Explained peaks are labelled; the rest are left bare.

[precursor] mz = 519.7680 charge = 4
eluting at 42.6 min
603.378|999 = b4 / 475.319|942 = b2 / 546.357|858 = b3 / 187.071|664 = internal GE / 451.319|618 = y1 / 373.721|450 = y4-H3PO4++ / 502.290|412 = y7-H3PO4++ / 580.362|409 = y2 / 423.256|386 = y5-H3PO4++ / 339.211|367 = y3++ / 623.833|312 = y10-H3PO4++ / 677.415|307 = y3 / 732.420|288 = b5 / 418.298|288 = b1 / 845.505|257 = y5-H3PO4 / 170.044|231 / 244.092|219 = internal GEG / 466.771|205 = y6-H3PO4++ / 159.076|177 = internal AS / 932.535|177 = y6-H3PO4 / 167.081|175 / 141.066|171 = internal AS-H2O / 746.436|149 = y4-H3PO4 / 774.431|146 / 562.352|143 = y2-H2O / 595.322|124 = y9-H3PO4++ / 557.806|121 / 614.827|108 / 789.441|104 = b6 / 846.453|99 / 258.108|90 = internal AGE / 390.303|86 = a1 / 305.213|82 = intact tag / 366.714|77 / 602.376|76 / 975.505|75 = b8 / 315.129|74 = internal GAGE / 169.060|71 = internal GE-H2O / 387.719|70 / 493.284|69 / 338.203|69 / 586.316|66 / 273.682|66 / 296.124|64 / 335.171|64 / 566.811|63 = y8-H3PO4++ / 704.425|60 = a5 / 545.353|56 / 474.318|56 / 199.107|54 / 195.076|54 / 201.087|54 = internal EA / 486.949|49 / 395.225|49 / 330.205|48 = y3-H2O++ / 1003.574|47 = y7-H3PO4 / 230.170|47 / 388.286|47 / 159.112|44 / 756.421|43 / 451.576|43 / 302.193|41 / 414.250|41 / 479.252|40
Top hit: [TMTpro]-LGAGEGGEASVS[Phospho]PEK[TMTpro] (firm, 99%)
Modifications: a TMTpro tag on the N-terminus, phosphorylation on S12 and a TMTpro tag on K15
Molecular formula: C73[13C]14H145N18[15N]4O33P
Precursor mass error: -0.2 ppm
Matched intensity: 82%
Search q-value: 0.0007
Source protein: Treacle protein (TCOF1, Q13428)
Protein positions: 1367-1381
Precursor neutral mass: 2075.043 Da
Order not shown by the fragments: G7-E8, A9-S12

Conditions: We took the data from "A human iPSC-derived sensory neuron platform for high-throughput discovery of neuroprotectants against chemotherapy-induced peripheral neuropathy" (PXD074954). Sample from Homo sapiens. Conditions of this sample: run type: fraction series; extract: Fe-NTA phosphopeptide enrichment; fraction: 14. The digesting enzyme was trypsin. The instrument was Orbitrap Ascend, and the fragmentation method was HCD.